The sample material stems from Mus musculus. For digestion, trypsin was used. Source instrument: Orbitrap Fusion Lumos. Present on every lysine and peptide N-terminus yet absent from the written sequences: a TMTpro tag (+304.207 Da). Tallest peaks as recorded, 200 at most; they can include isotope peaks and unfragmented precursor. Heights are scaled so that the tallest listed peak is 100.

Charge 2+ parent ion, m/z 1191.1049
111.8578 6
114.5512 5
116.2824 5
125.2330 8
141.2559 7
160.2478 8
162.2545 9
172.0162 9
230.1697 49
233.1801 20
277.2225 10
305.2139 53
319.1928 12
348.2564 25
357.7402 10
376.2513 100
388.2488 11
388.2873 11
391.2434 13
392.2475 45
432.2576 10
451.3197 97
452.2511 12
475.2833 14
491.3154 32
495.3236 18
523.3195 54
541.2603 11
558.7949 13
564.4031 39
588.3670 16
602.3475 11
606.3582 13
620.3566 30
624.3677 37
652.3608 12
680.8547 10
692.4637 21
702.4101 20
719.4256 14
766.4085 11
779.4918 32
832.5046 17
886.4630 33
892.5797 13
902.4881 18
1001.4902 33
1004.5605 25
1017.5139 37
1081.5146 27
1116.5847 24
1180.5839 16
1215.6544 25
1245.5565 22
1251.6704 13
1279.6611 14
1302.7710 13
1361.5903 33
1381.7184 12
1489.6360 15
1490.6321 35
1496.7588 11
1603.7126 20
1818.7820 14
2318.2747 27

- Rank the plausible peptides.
  - AFTFDDEDDELSQLK - 99%

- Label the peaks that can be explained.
  cleaved tag 305.2139, a1 348.2564, b1 376.2513, y1 451.3197, a2 495.3236, b2 523.3195, y2 564.4031, b3-H2O 606.3582, b3 624.3677, y3 692.4637, y4 779.4918, b5 886.4630, y5 892.5797, b6 1001.4902, b8 1245.5565, y8 1251.6704, b10 1489.6360